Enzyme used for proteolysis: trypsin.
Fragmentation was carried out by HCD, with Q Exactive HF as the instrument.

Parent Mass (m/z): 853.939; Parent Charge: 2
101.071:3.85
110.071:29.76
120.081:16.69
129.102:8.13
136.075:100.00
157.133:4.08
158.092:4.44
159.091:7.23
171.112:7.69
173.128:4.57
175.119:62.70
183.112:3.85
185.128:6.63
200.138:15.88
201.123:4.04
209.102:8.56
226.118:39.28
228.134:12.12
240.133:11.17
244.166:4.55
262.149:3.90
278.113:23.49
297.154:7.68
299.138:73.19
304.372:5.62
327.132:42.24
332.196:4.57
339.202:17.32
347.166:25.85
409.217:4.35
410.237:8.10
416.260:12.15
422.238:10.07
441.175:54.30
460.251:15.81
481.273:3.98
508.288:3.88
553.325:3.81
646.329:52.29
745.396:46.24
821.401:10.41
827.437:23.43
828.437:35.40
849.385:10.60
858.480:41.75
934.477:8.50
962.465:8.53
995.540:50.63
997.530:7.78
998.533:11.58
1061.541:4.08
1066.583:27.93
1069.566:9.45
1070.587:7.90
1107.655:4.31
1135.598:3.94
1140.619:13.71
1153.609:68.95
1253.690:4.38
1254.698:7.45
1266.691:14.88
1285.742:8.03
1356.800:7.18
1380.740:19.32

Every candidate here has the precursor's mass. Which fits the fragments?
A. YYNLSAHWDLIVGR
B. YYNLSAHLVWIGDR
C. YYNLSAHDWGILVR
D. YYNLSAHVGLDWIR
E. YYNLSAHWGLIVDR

B, i.e. YYNLSAHLVWIGDR. Number of matched b and y ions: 10 for A, 16 for B, 10 for C, 10 for D and 10 for E.

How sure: 0.99
Ion assignments:
- 175.12: y1
- 347.17: y3
- 460.25: y4
- 646.33: y5
- 745.40: y6
- 858.48: y7
- 995.54: y8
- 1066.58: y9
- 1153.61: y10
- 1266.69: y11
- 1380.74: y12
- 327.13: b2
- 441.18: b3
- 849.39: b7
- 962.47: b8
- 1061.54: b9
- 158.09: y1-NH3
- 1135.60: y10-H2O
- 299.14: a2
- 934.48: a8
- 171.11: internal IG
- 173.13: internal LS-CO
- 183.11: internal LS-H2O
- 200.14: internal NL-CO
- 201.12: internal LS
- 209.10: internal AH
- 228.13: internal NL
- 278.11: internal YN
- 409.22: internal LSAH
- 110.07: H immonium
- 136.08: Y immonium
- 159.09: W immonium